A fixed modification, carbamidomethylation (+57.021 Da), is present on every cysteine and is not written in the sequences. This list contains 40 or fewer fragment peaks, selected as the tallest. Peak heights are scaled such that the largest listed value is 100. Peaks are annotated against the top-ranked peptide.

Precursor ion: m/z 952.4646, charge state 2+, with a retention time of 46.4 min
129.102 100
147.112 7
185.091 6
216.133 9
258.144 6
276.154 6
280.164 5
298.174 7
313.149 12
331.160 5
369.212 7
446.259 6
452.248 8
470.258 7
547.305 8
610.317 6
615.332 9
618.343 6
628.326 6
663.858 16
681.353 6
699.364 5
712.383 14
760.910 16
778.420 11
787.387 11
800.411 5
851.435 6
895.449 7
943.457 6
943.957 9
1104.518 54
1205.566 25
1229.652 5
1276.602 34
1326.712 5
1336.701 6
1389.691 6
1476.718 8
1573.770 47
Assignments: y(1)-H2O at 129.10, y(1) at 147.11, int. PS at 185.09, int. SK at 216.13, y(2)-H2O at 258.14, y(2) at 276.15, int. PSI-H2O at 280.16, int. PSI at 298.17, b(3)-H2O at 313.15, b(3) at 331.16, int. PSIA at 369.21, y(4) at 446.26, int. PSIAT at 470.26, y(5) at 547.31, b(6)-H2O at 610.32, y(6) at 618.34, b(6) at 628.33, b(7)-H2O at 681.35, b(7) at 699.36, y(15)²⁺ at 787.39, b(8) at 800.41, y(16)²⁺ at 851.44, precursor-H2O²⁺ at 943.46, precursor-NH3²⁺ at 943.96, y(10) at 1104.52, y(11) at 1205.57, y(12) at 1276.60, y(13) at 1389.69, y(14) at 1476.72, y(15) at 1573.77
Top hit: DSKPSIATPEEMATGLEK
How sure: very high
Modifications: none; Elemental formula: C80H134N20O31S; Calculated mass: 1902.9245 Da; Matched intensity: 81%; Bonds covered: 12 of 17; Residues the ladder does not order: D1-S2, P9-M12, G15-L16

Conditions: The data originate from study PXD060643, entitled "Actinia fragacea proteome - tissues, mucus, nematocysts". Material from Actinia fragacea was analysed. Sample conditions: extract: SDT buffer protein extract, trypsin digest. Proteolytic enzyme: trypsin. Recorded on Q Exactive HF.